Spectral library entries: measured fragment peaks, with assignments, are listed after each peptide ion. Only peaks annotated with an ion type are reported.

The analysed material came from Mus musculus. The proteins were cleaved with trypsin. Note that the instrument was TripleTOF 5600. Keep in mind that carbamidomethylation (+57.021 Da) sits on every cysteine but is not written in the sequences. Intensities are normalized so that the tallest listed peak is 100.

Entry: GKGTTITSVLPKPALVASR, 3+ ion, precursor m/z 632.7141
169.097 5 b(2)-NH3+
186.124 6 b(2)+
333.191 7 y(3)+
344.195 4 b(4)+
545.343 8 y(5)+
616.386 4 y(6)+
713.436 91 y(7)+
728.386 5 b(8)-H2O+
776.968 8 y(15)++
845.477 17 b(9)+
856.014 21 y(17)++
856.519 36 y(17)++ M+1
921.568 9 y(9)-NH3+
938.585 100 y(9)+
958.577 16 b(10)+
1051.654 17 y(10)+
1237.772 3 y(12)+
1338.812 14 y(13)+
1451.909 9 y(14)+
1839.143 6 y(18)+
Est. probability: 0.99